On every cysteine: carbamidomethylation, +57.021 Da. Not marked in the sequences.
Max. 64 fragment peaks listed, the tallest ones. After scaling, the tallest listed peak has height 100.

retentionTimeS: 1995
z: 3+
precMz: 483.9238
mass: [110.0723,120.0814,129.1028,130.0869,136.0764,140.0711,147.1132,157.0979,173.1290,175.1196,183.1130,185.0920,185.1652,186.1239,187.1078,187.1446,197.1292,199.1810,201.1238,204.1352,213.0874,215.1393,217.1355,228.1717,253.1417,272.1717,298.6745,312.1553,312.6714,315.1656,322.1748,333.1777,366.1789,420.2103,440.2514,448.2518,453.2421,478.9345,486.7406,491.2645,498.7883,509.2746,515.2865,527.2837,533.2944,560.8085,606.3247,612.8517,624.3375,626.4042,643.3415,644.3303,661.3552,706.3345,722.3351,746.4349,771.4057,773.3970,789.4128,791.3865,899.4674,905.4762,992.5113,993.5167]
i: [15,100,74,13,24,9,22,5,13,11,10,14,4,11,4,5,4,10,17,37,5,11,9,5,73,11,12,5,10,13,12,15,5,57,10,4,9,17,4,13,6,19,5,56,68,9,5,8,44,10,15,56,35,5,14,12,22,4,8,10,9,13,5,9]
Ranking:
- ETVKSPFQLSEGK: firm, 99%
Calculated mass: 1448.7511 Da
Explained intensity: 70%
Neutral mass: 1448.750 Da
Residues the ladder does not order: E1-V3, P6-F7
Interpreted peaks: y1 147.1132, y2 204.1352, y3 333.1777, y4 420.2103, y5 533.2944, y6 661.3552, y8 905.4762, y8²⁺ 453.2421, y9 992.5113, y10²⁺ 560.8085, b7 789.4128, y1-H2O 129.1028, y1-NH3 130.0869, y2-H2O 186.1239, y2-NH3 187.1078, y3-H2O 315.1656, y5-H2O 515.2865, y6-H2O 643.3415, y6-NH3 644.3303, y6-H2O²⁺ 322.1748, b2-H2O 213.0874, b3-H2O 312.1553, b4-H2O 440.2514, b5-H2O 527.2837, b6-H2O 624.3375, b6-H2O²⁺ 312.6714, b7-H2O 771.4057, b8-H2O 899.4674, int SP-CO 157.0979, int TV-CO 173.1290, int TV-H2O 183.1130, int SP 185.0920, int TV 201.1238, int VK 228.1717, imm. F 120.0814

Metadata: The sample under study is from Homo sapiens. enzyme=trypsin. Fragmentation used: HCD.